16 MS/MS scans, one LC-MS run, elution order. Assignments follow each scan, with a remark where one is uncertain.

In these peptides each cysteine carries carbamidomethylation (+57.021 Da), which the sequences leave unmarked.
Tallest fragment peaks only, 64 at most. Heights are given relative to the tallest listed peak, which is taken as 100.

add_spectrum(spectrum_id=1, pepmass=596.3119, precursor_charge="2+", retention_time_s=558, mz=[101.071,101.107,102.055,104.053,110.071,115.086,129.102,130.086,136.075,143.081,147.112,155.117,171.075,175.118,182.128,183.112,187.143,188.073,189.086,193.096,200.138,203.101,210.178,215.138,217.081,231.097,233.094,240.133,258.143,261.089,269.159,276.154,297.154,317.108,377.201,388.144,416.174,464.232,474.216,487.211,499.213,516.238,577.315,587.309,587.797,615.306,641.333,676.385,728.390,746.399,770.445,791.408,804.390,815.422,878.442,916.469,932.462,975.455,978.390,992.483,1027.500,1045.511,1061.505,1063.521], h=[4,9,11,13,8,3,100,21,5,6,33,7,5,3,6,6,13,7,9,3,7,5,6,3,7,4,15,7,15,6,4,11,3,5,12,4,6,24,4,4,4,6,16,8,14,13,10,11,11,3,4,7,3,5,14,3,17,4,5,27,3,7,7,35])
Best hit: KANSDVLSTEK (very high)
Share of listed intensity explained: 73%; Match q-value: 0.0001
Marked peaks: {"a1": 101.107, "immonium E": 102.055, "y1-H2O": 129.102, "y1-NH3": 130.086, "y1": 147.112, "int(ST-H2O)": 171.075, "b2-H2O": 182.128, "b2-NH3": 183.112, "int(ST)": 189.086, "b2": 200.138, "int(TE-CO)": 203.101, "int(TE)": 231.097, "y2-H2O": 258.143, "y2": 276.154, "b3-NH3": 297.154, "int(NSD)": 317.108, "y3": 377.201, "int(ANSD)": 388.144, "int(NSDV)": 416.174, "y4": 464.232, "b5-NH3": 499.213, "b5": 516.238, "y5": 577.315, "parent-H2O^2+": 587.309, "parent-NH3^2+": 587.797, "b6": 615.306, "y6": 676.385, "b7": 728.390, "y7": 791.408, "b8": 815.422, "y8": 878.442, "b9": 916.469, "y9-NH3": 975.455, "y9": 992.483, "b10-H2O": 1027.500, "b10": 1045.511, "y10": 1063.521}

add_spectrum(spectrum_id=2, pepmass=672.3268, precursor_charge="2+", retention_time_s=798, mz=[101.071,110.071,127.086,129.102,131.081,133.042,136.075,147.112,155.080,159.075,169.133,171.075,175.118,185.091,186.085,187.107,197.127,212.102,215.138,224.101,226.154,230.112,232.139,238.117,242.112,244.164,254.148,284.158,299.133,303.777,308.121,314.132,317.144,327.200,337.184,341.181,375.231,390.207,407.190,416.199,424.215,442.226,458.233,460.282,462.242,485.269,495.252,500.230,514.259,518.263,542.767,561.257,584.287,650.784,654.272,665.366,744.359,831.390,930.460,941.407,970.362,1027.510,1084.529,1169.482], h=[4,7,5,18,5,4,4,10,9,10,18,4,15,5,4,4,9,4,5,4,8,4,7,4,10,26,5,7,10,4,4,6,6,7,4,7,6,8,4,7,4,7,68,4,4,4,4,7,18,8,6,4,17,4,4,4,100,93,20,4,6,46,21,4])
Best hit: ASTGPVSPEQSQR (very high)
Share of listed intensity explained: 65%; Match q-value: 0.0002
Marked peaks: {"immonium Q": 101.071, "int(GP-CO)": 127.086, "a2": 131.081, "int(GP)": 155.080, "b2": 159.075, "int(PV-CO)": 169.133, "y1": 175.118, "int(SP)": 185.091, "int(VS)": 187.107, "int(PV)": 197.127, "b3-H2O": 242.112, "int(GPV)": 254.148, "int(PVS)": 284.158, "b4-H2O": 299.133, "int(SPE)": 314.132, "b4": 317.144, "int(GPVS)": 341.181, "y3": 390.207, "y7-H2O^2+": 407.190, "y7^2+": 416.199, "b6-H2O": 495.252, "y9^2+": 514.259, "y4": 518.263, "y10^2+": 542.767, "y11-H2O^2+": 584.287, "y6": 744.359, "y7": 831.390, "y8": 930.460, "y9": 1027.510, "y10": 1084.529}

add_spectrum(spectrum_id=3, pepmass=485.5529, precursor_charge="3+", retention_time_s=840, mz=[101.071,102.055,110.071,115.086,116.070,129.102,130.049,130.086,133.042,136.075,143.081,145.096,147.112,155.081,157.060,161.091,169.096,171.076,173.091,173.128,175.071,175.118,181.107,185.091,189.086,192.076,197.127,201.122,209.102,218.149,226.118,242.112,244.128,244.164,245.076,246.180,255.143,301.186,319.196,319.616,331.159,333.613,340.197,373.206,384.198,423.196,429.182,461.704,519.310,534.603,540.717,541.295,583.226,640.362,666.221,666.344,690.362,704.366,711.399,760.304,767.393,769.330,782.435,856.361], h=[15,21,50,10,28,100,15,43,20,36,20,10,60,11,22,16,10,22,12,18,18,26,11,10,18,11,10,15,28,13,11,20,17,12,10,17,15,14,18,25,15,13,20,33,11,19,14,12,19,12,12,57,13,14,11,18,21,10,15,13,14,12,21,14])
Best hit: AHCCHVSLDEVK (very high)
Share of listed intensity explained: 32%; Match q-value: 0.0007
Marked peaks: {"immonium E": 102.055, "immonium H": 110.071, "y1-H2O": 129.102, "y1-NH3": 130.086, "immonium C(cam)": 133.042, "y1": 147.112, "a2": 181.107, "b2": 209.102, "y2": 246.180, "b5^2+": 333.613, "b9^2+": 540.717, "b5": 666.221, "y6": 690.362}

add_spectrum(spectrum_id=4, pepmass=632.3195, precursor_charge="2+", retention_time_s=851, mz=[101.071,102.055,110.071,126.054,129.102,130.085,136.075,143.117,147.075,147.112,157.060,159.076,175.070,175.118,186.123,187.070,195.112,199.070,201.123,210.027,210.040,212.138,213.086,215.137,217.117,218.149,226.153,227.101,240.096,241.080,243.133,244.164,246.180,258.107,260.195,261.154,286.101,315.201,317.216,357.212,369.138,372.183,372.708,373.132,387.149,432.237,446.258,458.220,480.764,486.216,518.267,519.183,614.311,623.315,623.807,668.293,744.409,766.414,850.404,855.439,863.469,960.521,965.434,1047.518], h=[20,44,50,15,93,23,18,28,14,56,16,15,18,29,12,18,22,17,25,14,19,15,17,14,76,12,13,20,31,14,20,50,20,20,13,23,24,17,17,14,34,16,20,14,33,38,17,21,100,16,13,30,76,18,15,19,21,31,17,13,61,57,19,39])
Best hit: SSEPPPRPAQPT (moderate)
Marked peaks: {"immonium Q": 101.071, "y1-H2O": 102.055, "a2": 147.075, "b2-H2O": 157.060, "b2": 175.070, "y2": 217.117, "b3-H2O": 286.101, "y8^2+": 432.237, "y9^2+": 480.764, "parent-H2O^2+": 623.315, "parent-NH3^2+": 623.807, "y7": 766.414, "y8": 863.469, "y9": 960.521, "b10": 1047.518}

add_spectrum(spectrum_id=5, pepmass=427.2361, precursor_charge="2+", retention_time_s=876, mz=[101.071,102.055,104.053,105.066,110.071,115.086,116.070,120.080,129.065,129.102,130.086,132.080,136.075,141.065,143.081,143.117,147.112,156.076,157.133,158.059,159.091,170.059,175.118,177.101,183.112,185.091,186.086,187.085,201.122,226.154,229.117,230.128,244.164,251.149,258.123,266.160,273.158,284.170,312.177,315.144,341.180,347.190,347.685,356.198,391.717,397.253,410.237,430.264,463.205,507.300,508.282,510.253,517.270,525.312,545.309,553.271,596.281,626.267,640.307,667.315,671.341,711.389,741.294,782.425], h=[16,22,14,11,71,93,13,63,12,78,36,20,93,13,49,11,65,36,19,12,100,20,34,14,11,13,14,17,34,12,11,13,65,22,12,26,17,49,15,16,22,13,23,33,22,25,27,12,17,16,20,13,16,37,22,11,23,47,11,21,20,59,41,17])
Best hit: AAWQIHK (very high)
Share of listed intensity explained: 46%; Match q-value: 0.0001
Marked peaks: {"immonium Q": 101.071, "immonium H": 110.071, "a2": 115.086, "y1-H2O": 129.102, "y1-NH3": 130.086, "b2": 143.081, "y1": 147.112, "immonium W": 159.091, "y2-H2O": 266.160, "y2": 284.170, "y5-NH3^2+": 347.685, "y5^2+": 356.198, "y6^2+": 391.717, "y3": 397.253, "y4-H2O": 507.300, "y4-NH3": 508.282, "y4": 525.312, "b5-NH3": 553.271, "y5": 711.389, "y6": 782.425}

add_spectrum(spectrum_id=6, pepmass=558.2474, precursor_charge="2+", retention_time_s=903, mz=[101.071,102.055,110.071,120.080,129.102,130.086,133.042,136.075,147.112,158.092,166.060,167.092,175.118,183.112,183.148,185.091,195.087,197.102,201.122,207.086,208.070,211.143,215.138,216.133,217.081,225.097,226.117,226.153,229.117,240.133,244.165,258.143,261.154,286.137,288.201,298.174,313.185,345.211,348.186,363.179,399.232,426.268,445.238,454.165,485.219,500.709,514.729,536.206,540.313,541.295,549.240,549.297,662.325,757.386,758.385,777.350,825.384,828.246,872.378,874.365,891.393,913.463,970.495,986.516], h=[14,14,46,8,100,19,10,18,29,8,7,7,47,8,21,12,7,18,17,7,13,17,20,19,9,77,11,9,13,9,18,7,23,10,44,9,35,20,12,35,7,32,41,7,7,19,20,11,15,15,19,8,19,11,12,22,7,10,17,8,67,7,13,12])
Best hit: SHNDLADMGR (very high)
Share of listed intensity explained: 32%; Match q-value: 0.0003
Marked peaks: {"immonium H": 110.071, "y1-NH3": 158.092, "y1": 175.118, "a2": 197.102, "b2-H2O": 207.086, "b2": 225.097, "y3": 363.179, "b4": 454.165, "y9^2+": 514.729, "y5": 549.240, "y6": 662.325, "y7": 777.350, "y8-NH3": 874.365, "y8": 891.393}

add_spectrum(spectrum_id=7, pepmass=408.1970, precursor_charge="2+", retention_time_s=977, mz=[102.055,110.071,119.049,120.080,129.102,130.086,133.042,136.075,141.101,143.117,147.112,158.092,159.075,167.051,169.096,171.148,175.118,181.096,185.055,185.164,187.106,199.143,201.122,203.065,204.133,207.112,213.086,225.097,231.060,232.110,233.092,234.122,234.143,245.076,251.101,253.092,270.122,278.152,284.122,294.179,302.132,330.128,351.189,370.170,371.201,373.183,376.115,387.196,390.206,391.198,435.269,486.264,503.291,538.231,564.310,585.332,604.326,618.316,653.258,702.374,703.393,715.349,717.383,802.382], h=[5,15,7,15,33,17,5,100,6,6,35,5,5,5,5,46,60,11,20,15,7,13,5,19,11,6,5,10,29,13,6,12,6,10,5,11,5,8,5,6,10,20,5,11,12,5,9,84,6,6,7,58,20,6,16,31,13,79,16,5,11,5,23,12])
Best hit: DDVVPDR (high)
Share of listed intensity explained: 30%; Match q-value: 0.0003
Marked peaks: {"y1-NH3": 158.092, "y1": 175.118, "a2": 203.065, "b2": 231.060, "a3": 302.132, "b3": 330.128, "y3-NH3": 370.170, "y3": 387.196, "y4": 486.264, "y5": 585.332}

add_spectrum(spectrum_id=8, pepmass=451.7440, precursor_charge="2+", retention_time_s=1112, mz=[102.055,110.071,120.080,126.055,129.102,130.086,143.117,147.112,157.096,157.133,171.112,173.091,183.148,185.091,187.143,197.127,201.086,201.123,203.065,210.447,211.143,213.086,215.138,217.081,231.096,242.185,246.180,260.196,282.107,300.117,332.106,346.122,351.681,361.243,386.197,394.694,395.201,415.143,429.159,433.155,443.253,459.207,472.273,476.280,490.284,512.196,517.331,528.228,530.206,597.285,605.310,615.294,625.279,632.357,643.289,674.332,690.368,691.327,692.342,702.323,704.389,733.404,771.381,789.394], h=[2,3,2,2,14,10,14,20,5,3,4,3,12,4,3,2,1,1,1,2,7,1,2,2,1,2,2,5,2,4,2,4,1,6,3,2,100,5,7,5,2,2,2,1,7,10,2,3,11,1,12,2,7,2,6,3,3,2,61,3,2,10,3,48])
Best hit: LPSDETIK (very high)
Share of listed intensity explained: 82%; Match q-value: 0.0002
Marked peaks: {"immonium E": 102.055, "y1-H2O": 129.102, "y1-NH3": 130.086, "y1": 147.112, "int(PS-CO)": 157.096, "a2": 183.148, "int(PS)": 185.091, "int(TI-CO)": 187.143, "int(TI-H2O)": 197.127, "int(SD)": 203.065, "b2": 211.143, "int(ET-H2O)": 213.086, "int(TI)": 215.138, "int(ET)": 231.096, "y2-H2O": 242.185, "y2": 260.196, "int(PSD-H2O)": 282.107, "int(PSD)": 300.117, "int(SDE)": 332.106, "int(DET)": 346.122, "y3": 361.243, "y7-H2O^2+": 386.197, "y7^2+": 395.201, "int(PSDE)": 429.159, "int(SDET)": 433.155, "int(DETI)": 459.207, "y4-H2O": 472.273, "y4": 490.284, "int(PSDET)": 530.206, "y5": 605.310, "a6": 615.294, "b6-H2O": 625.279, "b6": 643.289, "y6-H2O": 674.332, "y6": 692.342, "y7-H2O": 771.381, "y7": 789.394}

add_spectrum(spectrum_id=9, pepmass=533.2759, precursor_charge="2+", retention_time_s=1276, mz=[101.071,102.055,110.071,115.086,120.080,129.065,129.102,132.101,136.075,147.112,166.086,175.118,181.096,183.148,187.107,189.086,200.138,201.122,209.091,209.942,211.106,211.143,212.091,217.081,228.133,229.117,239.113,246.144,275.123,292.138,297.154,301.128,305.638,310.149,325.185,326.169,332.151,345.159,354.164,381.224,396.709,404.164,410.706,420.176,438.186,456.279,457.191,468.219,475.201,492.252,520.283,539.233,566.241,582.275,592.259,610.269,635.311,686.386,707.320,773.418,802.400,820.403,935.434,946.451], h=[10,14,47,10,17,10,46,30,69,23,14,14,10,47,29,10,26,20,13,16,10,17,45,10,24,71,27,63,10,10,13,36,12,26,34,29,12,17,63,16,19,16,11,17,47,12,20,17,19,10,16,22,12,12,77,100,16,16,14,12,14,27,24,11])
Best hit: YHHTAPINL (very high)
Share of listed intensity explained: 60%; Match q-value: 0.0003
Marked peaks: {"immonium H": 110.071, "y1": 132.101, "immonium Y": 136.075, "int(PI-CO)": 183.148, "int(PI)": 211.143, "y2-H2O": 228.133, "y2-NH3": 229.117, "int(HT)": 239.113, "y2": 246.144, "int(HH)": 275.123, "int(HTA-H2O)": 292.138, "b2": 301.128, "b5^2+": 305.638, "int(HTA)": 310.149, "int(PIN)": 325.185, "b6-H2O^2+": 345.159, "b6^2+": 354.164, "b7^2+": 410.706, "b3-H2O": 420.176, "b3": 438.186, "y4": 456.279, "b4": 539.233, "a5": 582.275, "b5-H2O": 592.259, "b5": 610.269, "b6": 707.320, "b7-H2O": 802.400, "b7": 820.403}

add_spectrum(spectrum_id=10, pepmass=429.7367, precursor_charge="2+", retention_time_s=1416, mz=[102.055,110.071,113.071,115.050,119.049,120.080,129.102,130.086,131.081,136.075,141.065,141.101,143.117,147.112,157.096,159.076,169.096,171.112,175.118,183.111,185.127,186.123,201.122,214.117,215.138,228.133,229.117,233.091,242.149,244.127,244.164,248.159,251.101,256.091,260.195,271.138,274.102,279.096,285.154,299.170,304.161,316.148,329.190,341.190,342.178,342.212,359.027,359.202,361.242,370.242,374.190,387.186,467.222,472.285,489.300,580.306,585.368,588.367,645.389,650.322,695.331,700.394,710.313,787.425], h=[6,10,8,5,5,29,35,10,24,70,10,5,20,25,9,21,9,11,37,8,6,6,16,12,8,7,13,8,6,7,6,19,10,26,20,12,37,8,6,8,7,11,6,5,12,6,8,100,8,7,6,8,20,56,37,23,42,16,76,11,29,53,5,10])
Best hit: ASDLLPSR (very high)
Share of listed intensity explained: 39%; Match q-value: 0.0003
Marked peaks: {"a2": 131.081, "b2-H2O": 141.065, "b2": 159.076, "y1": 175.118, "y4-NH3^2+": 228.133, "b3-H2O": 256.091, "b3": 274.102, "int(SDL)": 316.148, "y3-H2O": 341.190, "y3-NH3": 342.178, "y3": 359.202, "b4": 387.186, "y4": 472.285, "y5": 585.368, "y6": 700.394, "y7": 787.425}

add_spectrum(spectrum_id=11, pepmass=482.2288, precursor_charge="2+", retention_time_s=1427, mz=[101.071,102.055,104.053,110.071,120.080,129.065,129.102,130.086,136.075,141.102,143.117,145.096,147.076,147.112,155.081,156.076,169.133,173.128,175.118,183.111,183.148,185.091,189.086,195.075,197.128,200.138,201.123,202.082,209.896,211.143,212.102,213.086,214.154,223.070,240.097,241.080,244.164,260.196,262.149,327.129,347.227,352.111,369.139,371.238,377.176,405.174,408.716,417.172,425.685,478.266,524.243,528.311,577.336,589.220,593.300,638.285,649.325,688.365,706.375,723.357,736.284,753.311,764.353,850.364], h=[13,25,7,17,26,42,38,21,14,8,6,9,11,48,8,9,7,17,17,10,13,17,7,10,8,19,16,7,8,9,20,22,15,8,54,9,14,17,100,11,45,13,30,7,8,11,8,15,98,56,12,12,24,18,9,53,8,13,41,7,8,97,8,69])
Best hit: IPDNFDSR (very high)
Share of listed intensity explained: 39%; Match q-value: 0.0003
Marked peaks: {"immonium F": 120.080, "y1": 175.118, "a2": 183.148, "b2": 211.143, "y2": 262.149, "int(PDN)": 327.129, "y3": 377.176, "y7-NH3^2+": 417.172, "y7^2+": 425.685, "y4": 524.243, "int(PDNFD)": 589.220, "y5": 638.285, "y6-NH3": 736.284, "y6": 753.311, "y7": 850.364}

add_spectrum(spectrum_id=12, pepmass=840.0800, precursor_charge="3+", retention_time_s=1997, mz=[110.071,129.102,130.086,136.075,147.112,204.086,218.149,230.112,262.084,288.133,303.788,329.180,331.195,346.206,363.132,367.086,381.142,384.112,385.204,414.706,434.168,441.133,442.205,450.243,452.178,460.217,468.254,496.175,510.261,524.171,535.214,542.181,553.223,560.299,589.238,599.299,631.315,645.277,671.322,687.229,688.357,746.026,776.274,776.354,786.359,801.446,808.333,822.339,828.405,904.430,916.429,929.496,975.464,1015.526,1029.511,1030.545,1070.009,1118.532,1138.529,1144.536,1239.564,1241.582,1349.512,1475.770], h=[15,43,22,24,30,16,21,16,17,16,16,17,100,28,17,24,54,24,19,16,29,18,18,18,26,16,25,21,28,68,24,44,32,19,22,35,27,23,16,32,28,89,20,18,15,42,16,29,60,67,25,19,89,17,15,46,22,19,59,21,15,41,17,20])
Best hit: KETSLEIPSHKM(ox)TQ(deam)HMLEYAK (very low); alternatively KETSLEIPSHKMTQHM(ox)LEYAK as its M+1 isotope (very low); alternatively KETSLEIPSHKM(ox)TQHMLEYAK as its M+1 isotope (very low)
Marked peaks for the first candidate: {"immonium H": 110.071, "y1-H2O": 129.102, "y1-NH3": 130.086, "immonium Y": 136.075, "y1": 147.112, "y2": 218.149, "a3": 331.195, "y4": 510.261, "b6-NH3": 671.322, "b6": 688.357, "b7": 801.446}

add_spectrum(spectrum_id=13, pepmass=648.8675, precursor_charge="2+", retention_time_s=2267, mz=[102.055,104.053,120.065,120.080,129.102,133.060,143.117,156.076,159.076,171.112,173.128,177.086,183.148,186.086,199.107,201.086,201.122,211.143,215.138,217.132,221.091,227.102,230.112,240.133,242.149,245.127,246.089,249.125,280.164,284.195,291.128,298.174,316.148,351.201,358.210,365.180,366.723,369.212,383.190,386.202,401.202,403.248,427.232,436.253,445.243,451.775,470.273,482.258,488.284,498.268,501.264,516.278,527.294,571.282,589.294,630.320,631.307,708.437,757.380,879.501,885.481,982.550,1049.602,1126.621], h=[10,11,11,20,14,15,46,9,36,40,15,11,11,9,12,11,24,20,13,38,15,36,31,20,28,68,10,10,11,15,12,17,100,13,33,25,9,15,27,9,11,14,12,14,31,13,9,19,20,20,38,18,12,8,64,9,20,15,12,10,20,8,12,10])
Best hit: AVIQKPAPPFAGT (very high)
Share of listed intensity explained: 31%; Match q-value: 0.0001
Marked peaks: {"y1-H2O": 102.055, "y1": 120.065, "immonium F": 120.080, "a2": 143.117, "y2-H2O": 159.076, "b2": 171.112, "y2": 177.086, "y3-H2O": 230.112, "b3": 284.195, "b8^2+": 403.248, "b9^2+": 451.775, "y10-H2O^2+": 498.268, "y6-H2O": 571.282, "y6": 589.294, "b7": 708.437, "y8": 757.380, "y9": 885.481, "b10": 1049.602, "y11": 1126.621}

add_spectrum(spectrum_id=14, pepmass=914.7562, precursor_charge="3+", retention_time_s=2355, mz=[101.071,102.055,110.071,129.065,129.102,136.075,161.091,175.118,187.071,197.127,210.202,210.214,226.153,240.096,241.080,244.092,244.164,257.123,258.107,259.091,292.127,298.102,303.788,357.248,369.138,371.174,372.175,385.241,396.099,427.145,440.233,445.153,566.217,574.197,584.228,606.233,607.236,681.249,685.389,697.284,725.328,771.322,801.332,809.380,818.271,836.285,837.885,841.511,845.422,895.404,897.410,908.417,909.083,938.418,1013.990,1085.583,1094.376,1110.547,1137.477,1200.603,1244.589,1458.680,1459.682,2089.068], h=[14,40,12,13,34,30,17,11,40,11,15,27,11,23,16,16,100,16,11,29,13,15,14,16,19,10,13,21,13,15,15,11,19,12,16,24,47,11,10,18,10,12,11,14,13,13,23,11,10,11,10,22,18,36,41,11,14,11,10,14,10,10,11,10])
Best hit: QQENTNPDEVKEEDDEAQTALLPK as its M+1 isotope (moderate)
Marked peaks: {"a1": 101.071, "immonium E": 102.055, "y1-H2O": 129.102, "y2-H2O": 226.153, "b2-NH3": 240.096, "y2": 244.164, "b2": 257.123, "y3": 357.248, "b3-NH3": 369.138, "b5-NH3": 584.228, "b6-H2O": 697.284, "y8": 841.511, "parent-H2O^3+": 908.417, "y18^2+": 1013.990, "y10": 1085.583, "b10-H2O": 1137.477, "y11": 1200.603, "y13": 1458.680, "y13 isotope": 1459.682}

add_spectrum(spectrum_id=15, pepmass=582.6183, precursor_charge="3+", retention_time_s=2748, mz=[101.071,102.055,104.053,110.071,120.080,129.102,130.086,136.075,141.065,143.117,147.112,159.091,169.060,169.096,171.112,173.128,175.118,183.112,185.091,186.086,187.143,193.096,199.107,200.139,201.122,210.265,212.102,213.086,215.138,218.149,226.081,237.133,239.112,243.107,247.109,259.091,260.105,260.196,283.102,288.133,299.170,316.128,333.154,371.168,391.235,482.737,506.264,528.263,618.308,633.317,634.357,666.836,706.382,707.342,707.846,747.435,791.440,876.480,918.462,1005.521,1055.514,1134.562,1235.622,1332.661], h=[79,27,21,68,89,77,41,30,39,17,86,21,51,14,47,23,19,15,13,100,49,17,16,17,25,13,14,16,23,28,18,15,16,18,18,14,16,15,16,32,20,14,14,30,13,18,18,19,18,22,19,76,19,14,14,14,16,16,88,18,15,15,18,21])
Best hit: ANFMQVHPDFGNGIAK (high)
Share of listed intensity explained: 49%; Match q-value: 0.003
Marked peaks: {"immonium Q": 101.071, "immonium M": 104.053, "immonium H": 110.071, "immonium F": 120.080, "y1-H2O": 129.102, "y1-NH3": 130.086, "y1": 147.112, "b2-NH3": 169.060, "b2": 186.086, "y2-H2O": 200.139, "y2-NH3": 201.122, "y2": 218.149, "b3-NH3": 316.128, "b3": 333.154, "y10^2+": 528.263, "y12-NH3^2+": 633.317, "y7": 706.382, "y13^2+": 707.342, "y13^2+ isotope": 707.846, "y9": 918.462, "y10": 1055.514}

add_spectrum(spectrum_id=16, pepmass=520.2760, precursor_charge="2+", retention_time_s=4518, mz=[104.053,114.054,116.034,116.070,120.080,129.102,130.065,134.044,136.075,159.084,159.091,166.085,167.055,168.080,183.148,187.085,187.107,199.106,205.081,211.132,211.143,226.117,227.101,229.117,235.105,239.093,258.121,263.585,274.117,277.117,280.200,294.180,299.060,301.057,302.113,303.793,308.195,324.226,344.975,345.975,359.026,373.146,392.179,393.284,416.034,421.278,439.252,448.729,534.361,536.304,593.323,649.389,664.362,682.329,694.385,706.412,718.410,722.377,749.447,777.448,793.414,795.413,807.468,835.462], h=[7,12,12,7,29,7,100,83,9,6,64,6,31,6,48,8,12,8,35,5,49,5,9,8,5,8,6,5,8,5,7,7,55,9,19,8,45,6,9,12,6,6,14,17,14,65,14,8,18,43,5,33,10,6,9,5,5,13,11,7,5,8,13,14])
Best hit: LPPIIDWAD (very high)
Share of listed intensity explained: 54%; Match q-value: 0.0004
Marked peaks: {"y1-H2O": 116.034, "y1": 134.044, "immonium W": 159.091, "a2": 183.148, "y2": 205.081, "b2": 211.143, "int(ID)": 229.117, "int(WA)": 258.121, "int(DW-CO)": 274.117, "a3": 280.200, "int(DW)": 302.113, "b3": 308.195, "int(PII)": 324.226, "y3-H2O": 373.146, "a4": 393.284, "b4": 421.278, "int(PIID)": 439.252, "b5": 534.361, "int(PPIID)": 536.304, "b6": 649.389, "a7": 807.468, "b7": 835.462}

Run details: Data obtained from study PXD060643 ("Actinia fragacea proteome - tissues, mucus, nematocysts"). Source species: Actinia fragacea. Conditions of this sample: extract: SDT buffer protein extract, trypsin digest. Enzyme: trypsin. Spectra from Q Exactive HF, fragmentation method HCD.